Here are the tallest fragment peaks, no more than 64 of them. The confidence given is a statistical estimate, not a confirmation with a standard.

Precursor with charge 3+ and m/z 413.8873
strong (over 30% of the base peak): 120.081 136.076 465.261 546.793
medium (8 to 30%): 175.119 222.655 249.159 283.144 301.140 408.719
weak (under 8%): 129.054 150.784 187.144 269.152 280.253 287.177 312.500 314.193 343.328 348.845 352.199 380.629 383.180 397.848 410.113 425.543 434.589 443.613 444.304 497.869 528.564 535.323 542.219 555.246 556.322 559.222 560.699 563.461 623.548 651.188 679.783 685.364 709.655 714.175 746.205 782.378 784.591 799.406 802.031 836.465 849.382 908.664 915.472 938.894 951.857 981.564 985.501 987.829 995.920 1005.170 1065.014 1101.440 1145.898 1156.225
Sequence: FYLNEEIRR
Probability: 99%
Elemental formula: C56H86N16O16
Monoisotopic mass: 1238.6408 Da
Precursor mass error: -0.6 ppm
From protein: TOG domain-containing protein (CHLRE_14g633750v5, A0A2K3CZ10)
Protein's organism: Chlamydomonas reinhardtii
Ion assignments:
120.08,immonium F
136.08,immonium Y
175.12,y1
222.66,y3(2+)
283.14,a2
287.18,y4(2+)
314.19,y2-NH3
408.72,y6(2+)
444.30,y3
465.26,y7(2+)
546.79,y8(2+)
556.32,y4-NH3
685.36,y5-NH3
799.41,y6-NH3

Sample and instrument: The sample material stems from Chlamydomonas reinhardtii. Experimental condition: material: soluble secretome of mating gametes; extract: SDS-PAGE gel slice, tryptic digest. Proteolysis: trypsin. Measurements were performed with Orbitrap Fusion as the instrument.